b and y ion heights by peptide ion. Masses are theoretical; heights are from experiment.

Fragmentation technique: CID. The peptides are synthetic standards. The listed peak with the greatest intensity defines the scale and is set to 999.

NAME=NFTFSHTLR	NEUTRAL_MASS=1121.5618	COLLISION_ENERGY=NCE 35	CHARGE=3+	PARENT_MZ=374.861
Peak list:
mass 175.119; intensity 46; ann y1 / mass 262.119; intensity 134; ann b2 / mass 263.658; intensity 35; ann y4(2+) / mass 288.203; intensity 16; ann y2 / mass 307.174; intensity 44; ann y5(2+) /
mass 367.666; intensity 12; ann b6(2+) / mass 380.709; intensity 113; ann y6(2+) / mass 389.251; intensity 15; ann y3 / mass 418.190; intensity 2; ann b7(2+) / mass 431.233; intensity 999; ann y7(2+) /
mass 474.732; intensity 1; ann b8(2+) / mass 504.767; intensity 163; ann y8(2+) / mass 510.235; intensity 108; ann b4 / mass 526.310; intensity 6; ann y4 / mass 613.342; intensity 6; ann y5 /
mass 734.326; intensity 1; ann b6 / mass 760.410; intensity 2; ann y6 / mass 861.458; intensity 1; ann y7

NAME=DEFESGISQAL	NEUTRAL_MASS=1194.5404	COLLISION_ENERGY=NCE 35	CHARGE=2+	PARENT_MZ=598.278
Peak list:
mass 203.139; intensity 38; ann y2 / mass 245.077; intensity 43; ann b2 / mass 331.198; intensity 24; ann y3 / mass 392.145; intensity 55; ann b3 / mass 418.230; intensity 803; ann y4 /
mass 521.188; intensity 259; ann b4 / mass 531.314; intensity 26; ann y5 / mass 608.220; intensity 29; ann b5 / mass 665.241; intensity 27; ann b6 / mass 675.367; intensity 283; ann y7 /
mass 778.325; intensity 999; ann b7 / mass 804.410; intensity 60; ann y8 / mass 865.357; intensity 38; ann b8 / mass 951.478; intensity 47; ann y9 / mass 993.416; intensity 62; ann b9 /
mass 1064.453; intensity 99; ann b10 / mass 1080.521; intensity 2; ann y10

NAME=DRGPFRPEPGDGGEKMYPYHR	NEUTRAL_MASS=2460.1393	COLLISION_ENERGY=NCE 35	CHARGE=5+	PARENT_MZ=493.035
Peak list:
mass 156.593; intensity 4; ann y2(2+) / mass 159.085; intensity 2; ann y3(3+) / mass 165.082; intensity 1; ann b3(2+) / mass 175.119; intensity 7; ann y1 / mass 191.436; intensity 1; ann y4(3+) /
mass 213.608; intensity 2; ann b4(2+) / mass 238.124; intensity 1; ann y3(2+) / mass 272.135; intensity 2; ann b2 / mass 276.149; intensity 2; ann b7(3+) / mass 286.651; intensity 19; ann y4(2+) /
mass 287.143; intensity 19; ann b5(2+) / mass 289.471; intensity 1; ann y6(3+) / mass 312.178; intensity 26; ann y2 / mass 319.163; intensity 1; ann b8(3+) / mass 329.157; intensity 2; ann b3 /
mass 332.169; intensity 3; ann y7(3+) / mass 351.514; intensity 4; ann b9(3+) / mass 365.193; intensity 9; ann b6(2+) / mass 368.182; intensity 5; ann y5(2+) / mass 370.521; intensity 2; ann b10(3+) /
mass 375.183; intensity 4; ann y8(3+) / mass 394.190; intensity 6; ann y9(3+) / mass 408.863; intensity 2; ann b11(3+) / mass 413.720; intensity 158; ann b7(2+) / mass 426.210; intensity 5; ann b4 /
mass 433.703; intensity 5; ann y6(2+) / mass 451.540; intensity 18; ann y11(3+) / mass 470.547; intensity 259; ann y12(3+) / mass 475.241; intensity 40; ann y3 / mass 478.241; intensity 34; ann b8(2+) /
mass 497.750; intensity 3; ann y7(2+) / mass 502.898; intensity 15; ann y13(3+) / mass 526.767; intensity 13; ann b9(2+) / mass 532.590; intensity 15; ann b15(3+) / mass 545.912; intensity 346; ann y14(3+) /
mass 555.278; intensity 35; ann b10(2+) / mass 562.271; intensity 999; ann y8(2+) / mass 572.294; intensity 42; ann y4 / mass 573.278; intensity 33; ann b5 / mass 576.270; intensity 32; ann b16(3+) /
mass 590.782; intensity 17; ann y9(2+) / mass 612.791; intensity 87; ann b11(2+) / mass 619.293; intensity 15; ann y10(2+) / mass 630.625; intensity 87; ann b17(3+) / mass 641.302; intensity 8; ann b12(2+) /
mass 669.813; intensity 7; ann b13(2+) / mass 676.806; intensity 6; ann y11(2+) / mass 679.320; intensity 2; ann y17(3+) / mass 705.317; intensity 6; ann y12(2+) / mass 711.671; intensity 7; ann y18(3+) /
mass 717.330; intensity 8; ann b19(3+) / mass 729.379; intensity 5; ann b6 / mass 730.678; intensity 2; ann y19(3+) / mass 734.334; intensity 20; ann b14(2+) / mass 735.357; intensity 8; ann y5 /
mass 753.843; intensity 4; ann y13(2+) / mass 763.016; intensity 2; ann b20(3+) / mass 798.382; intensity 8; ann b15(2+) / mass 818.365; intensity 4; ann y14(2+) / mass 826.432; intensity 7; ann b7 /
mass 863.902; intensity 1; ann b16(2+) / mass 866.398; intensity 2; ann y6 / mass 944.942; intensity 1; ann y16(2+) / mass 945.434; intensity 1; ann b17(2+) / mass 955.474; intensity 1; ann b8 /
mass 994.493; intensity 1; ann y7 / mass 1075.492; intensity 1; ann b19(2+) / mass 1180.557; intensity 1; ann y9 / mass 1224.576; intensity 1; ann b11 / mass 1338.619; intensity 1; ann b13

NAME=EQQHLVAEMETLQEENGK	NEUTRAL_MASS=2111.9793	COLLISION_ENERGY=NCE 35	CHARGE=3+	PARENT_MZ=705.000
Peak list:
mass 204.134; intensity 49; ann y2 / mass 224.114; intensity 1; ann y4(2+) / mass 258.108; intensity 22; ann b2 / mass 262.117; intensity 15; ann b4(2+) / mass 288.635; intensity 2; ann y5(2+) /
mass 318.177; intensity 312; ann y3 / mass 318.659; intensity 312; ann b5(2+) / mass 352.664; intensity 37; ann y6(2+) / mass 368.193; intensity 26; ann b6(2+) / mass 386.167; intensity 11; ann b3 /
mass 403.711; intensity 12; ann b7(2+) / mass 409.206; intensity 79; ann y7(2+) / mass 447.220; intensity 506; ann y4 / mass 468.233; intensity 131; ann b8(2+) / mass 523.226; intensity 30; ann b4 /
mass 533.753; intensity 190; ann b9(2+) / mass 576.262; intensity 999; ann y5 / mass 589.772; intensity 219; ann y10(2+) / mass 598.274; intensity 360; ann b10(2+) / mass 636.310; intensity 73; ann b5 /
mass 648.798; intensity 445; ann b11(2+) / mass 689.811; intensity 131; ann y12(2+) / mass 704.321; intensity 1; ann y6 / mass 705.340; intensity 21; ann b12(2+) / mass 735.378; intensity 194; ann b6 /
mass 739.346; intensity 12; ann y13(2+) / mass 795.888; intensity 4; ann y14(2+) / mass 806.416; intensity 152; ann b7 / mass 817.405; intensity 510; ann y7 / mass 864.417; intensity 15; ann y15(2+) /
mass 918.453; intensity 722; ann y8 / mass 935.458; intensity 331; ann b8 / mass 1047.495; intensity 194; ann y9 / mass 1066.499; intensity 140; ann b9 / mass 1178.536; intensity 83; ann y10 /
mass 1195.541; intensity 150; ann b10 / mass 1296.589; intensity 44; ann b11 / mass 1307.578; intensity 9; ann y11 / mass 1378.615; intensity 12; ann y12 / mass 1409.673; intensity 35; ann b12 /
mass 1477.684; intensity 1; ann y13

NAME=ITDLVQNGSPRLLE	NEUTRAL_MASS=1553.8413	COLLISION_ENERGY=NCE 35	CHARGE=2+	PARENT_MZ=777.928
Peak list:
mass 261.145; intensity 25; ann y2 / mass 330.166; intensity 104; ann b3 / mass 374.229; intensity 18; ann y3 / mass 386.222; intensity 1; ann y7(2+) / mass 443.243; intensity 73; ann y8(2+) /
mass 443.250; intensity 73; ann b4 / mass 507.272; intensity 13; ann y9(2+) / mass 530.330; intensity 48; ann y4 / mass 542.318; intensity 174; ann b5 / mass 556.807; intensity 12; ann y10(2+) /
mass 591.317; intensity 71; ann b11(2+) / mass 613.349; intensity 22; ann y11(2+) / mass 627.382; intensity 999; ann y5 / mass 647.859; intensity 234; ann b12(2+) / mass 670.377; intensity 129; ann b6 /
mass 670.862; intensity 129; ann y12(2+) / mass 704.401; intensity 426; ann b13(2+) / mass 714.414; intensity 209; ann y6 / mass 721.386; intensity 46; ann y13(2+) / mass 771.436; intensity 146; ann y7 /
mass 784.420; intensity 34; ann b7 / mass 841.441; intensity 72; ann b8 / mass 885.479; intensity 331; ann y8 / mass 928.473; intensity 274; ann b9 / mass 1013.537; intensity 537; ann y9 /
mass 1025.526; intensity 15; ann b10 / mass 1112.606; intensity 172; ann y10 / mass 1181.627; intensity 72; ann b11 / mass 1225.690; intensity 34; ann y11 / mass 1294.711; intensity 91; ann b12 /
mass 1340.717; intensity 36; ann y12 / mass 1407.795; intensity 13; ann b13 / mass 1441.765; intensity 2; ann y13

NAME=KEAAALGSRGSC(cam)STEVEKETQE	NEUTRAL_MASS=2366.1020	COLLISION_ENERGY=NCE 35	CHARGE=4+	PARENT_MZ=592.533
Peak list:
mass 236.132; intensity 4; ann b5(2+) / mass 258.145; intensity 40; ann b2 / mass 276.119; intensity 49; ann y2 / mass 292.674; intensity 7; ann b6(2+) / mass 321.184; intensity 5; ann b7(2+) /
mass 329.182; intensity 10; ann b3 / mass 343.521; intensity 10; ann b11(3+) / mass 377.167; intensity 37; ann y3 / mass 382.177; intensity 19; ann y6(2+) / mass 400.219; intensity 20; ann b4 /
mass 425.875; intensity 19; ann b13(3+) / mass 431.711; intensity 173; ann y7(2+) / mass 442.751; intensity 28; ann b9(2+) / mass 459.558; intensity 11; ann b14(3+) / mass 471.256; intensity 40; ann b5 /
mass 471.262; intensity 40; ann b10(2+) / mass 496.233; intensity 211; ann y8(2+) / mass 502.572; intensity 118; ann b15(3+) / mass 506.209; intensity 118; ann y4 / mass 514.778; intensity 75; ann b11(2+) /
mass 535.595; intensity 468; ann b16(3+) / mass 546.756; intensity 84; ann y9(2+) / mass 547.246; intensity 84; ann y14(3+) / mass 576.256; intensity 62; ann y15(3+) / mass 578.609; intensity 107; ann b17(3+) /
mass 594.793; intensity 1; ann b12(2+) / mass 595.264; intensity 6; ann y16(3+) / mass 621.307; intensity 47; ann b18(3+) / mass 632.958; intensity 12; ann y17(3+) / mass 634.304; intensity 129; ann y5 /
mass 638.309; intensity 130; ann b13(2+) / mass 641.362; intensity 29; ann b7 / mass 656.637; intensity 37; ann y18(3+) / mass 664.321; intensity 314; ann b19(3+) / mass 670.288; intensity 61; ann y11(2+) /
mass 680.316; intensity 67; ann y19(3+) / mass 688.833; intensity 215; ann b14(2+) / mass 698.004; intensity 647; ann b20(3+) / mass 703.995; intensity 116; ann y20(3+) / mass 728.394; intensity 50; ann b8 /
mass 740.690; intensity 999; ann b21(3+) / mass 753.354; intensity 846; ann b15(2+) / mass 763.347; intensity 252; ann y6 / mass 802.888; intensity 348; ann b16(2+) / mass 820.365; intensity 33; ann y14(2+) /
mass 862.415; intensity 146; ann y7 / mass 867.410; intensity 135; ann b17(2+) / mass 884.495; intensity 12; ann b9 / mass 892.392; intensity 7; ann y16(2+) / mass 931.457; intensity 10; ann b18(2+) /
mass 941.516; intensity 13; ann b10 / mass 984.452; intensity 3; ann y18(2+) / mass 991.458; intensity 41; ann y8 / mass 995.979; intensity 6; ann b19(2+) / mass 1028.548; intensity 3; ann b11 /
mass 1046.502; intensity 8; ann b20(2+) / mass 1055.490; intensity 10; ann y20(2+) / mass 1092.505; intensity 3; ann y9 / mass 1110.532; intensity 2; ann b21(2+) / mass 1179.538; intensity 1; ann y10 /
mass 1339.568; intensity 1; ann y11

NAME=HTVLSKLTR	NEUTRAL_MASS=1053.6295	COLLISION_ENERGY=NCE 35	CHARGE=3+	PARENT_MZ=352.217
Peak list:
mass 120.061; intensity 8; ann b2(2+) / mass 175.119; intensity 179; ann y1 / mass 195.129; intensity 114; ann y3(2+) / mass 226.137; intensity 142; ann b4(2+) / mass 239.114; intensity 130; ann b2 /
mass 259.176; intensity 108; ann y4(2+) / mass 269.653; intensity 14; ann b5(2+) / mass 276.167; intensity 416; ann y2 / mass 302.692; intensity 92; ann y5(2+) / mass 333.700; intensity 371; ann b6(2+) /
mass 338.182; intensity 613; ann b3 / mass 359.235; intensity 333; ann y6(2+) / mass 389.251; intensity 999; ann y3 / mass 390.242; intensity 265; ann b7(2+) / mass 408.769; intensity 115; ann y7(2+) /
mass 440.766; intensity 581; ann b8(2+) / mass 451.266; intensity 357; ann b4 / mass 459.293; intensity 319; ann y8(2+) / mass 517.346; intensity 101; ann y4 / mass 538.298; intensity 106; ann b5 /
mass 604.378; intensity 90; ann y5 / mass 666.393; intensity 37; ann b6 / mass 717.462; intensity 31; ann y6

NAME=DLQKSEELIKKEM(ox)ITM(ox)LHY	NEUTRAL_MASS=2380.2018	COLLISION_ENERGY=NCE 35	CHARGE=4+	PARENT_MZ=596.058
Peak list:
mass 182.081; intensity 67; ann y1 / mass 216.616; intensity 7; ann y3(2+) / mass 229.118; intensity 116; ann b2 / mass 243.140; intensity 17; ann b4(2+) / mass 319.140; intensity 112; ann y2 /
mass 340.657; intensity 27; ann y5(2+) / mass 351.177; intensity 19; ann b6(2+) / mass 357.177; intensity 74; ann b3 / mass 395.556; intensity 7; ann b10(3+) / mass 397.199; intensity 44; ann y6(2+) /
mass 415.698; intensity 45; ann b7(2+) / mass 432.224; intensity 60; ann y3 / mass 438.254; intensity 26; ann b11(3+) / mass 442.558; intensity 35; ann y10(3+) / mass 470.717; intensity 86; ann y7(2+) /
mass 472.240; intensity 71; ann b8(2+) / mass 480.253; intensity 132; ann y11(3+) / mass 481.268; intensity 56; ann b12(3+) / mass 485.272; intensity 102; ann b4 / mass 530.280; intensity 144; ann b13(3+) /
mass 535.238; intensity 990; ann y8(2+) / mass 560.961; intensity 246; ann y13(3+) / mass 567.975; intensity 999; ann b14(3+) / mass 572.304; intensity 101; ann b5 / mass 579.260; intensity 200; ann y4 /
mass 599.286; intensity 122; ann y9(2+) / mass 601.657; intensity 11; ann b15(3+) / mass 650.669; intensity 59; ann b16(3+) / mass 656.877; intensity 89; ann b11(2+) / mass 663.333; intensity 659; ann y10(2+) /
mass 680.307; intensity 440; ann y5 / mass 688.364; intensity 321; ann b17(3+) / mass 701.346; intensity 282; ann b6 / mass 719.875; intensity 606; ann y11(2+) / mass 721.398; intensity 216; ann b12(2+) /
mass 734.050; intensity 286; ann b18(3+) / mass 756.066; intensity 43; ann y18(3+) / mass 776.417; intensity 294; ann y12(2+) / mass 793.391; intensity 105; ann y6 / mass 794.916; intensity 227; ann b13(2+) /
mass 830.389; intensity 382; ann b7 / mass 840.939; intensity 134; ann y13(2+) / mass 851.458; intensity 48; ann b14(2+) / mass 901.982; intensity 25; ann b15(2+) / mass 905.460; intensity 39; ann y14(2+) /
mass 940.427; intensity 60; ann y7 / mass 943.473; intensity 229; ann b8 / mass 948.976; intensity 107; ann y15(2+) / mass 975.500; intensity 33; ann b16(2+) / mass 1013.023; intensity 2; ann y16(2+) /
mass 1032.042; intensity 63; ann b17(2+) / mass 1056.557; intensity 60; ann b9 / mass 1069.469; intensity 28; ann y8 / mass 1100.571; intensity 2; ann b18(2+) / mass 1133.595; intensity 8; ann y18(2+) /
mass 1184.652; intensity 5; ann b10 / mass 1197.564; intensity 14; ann y9 / mass 1325.659; intensity 2; ann y10 / mass 1438.743; intensity 1; ann y11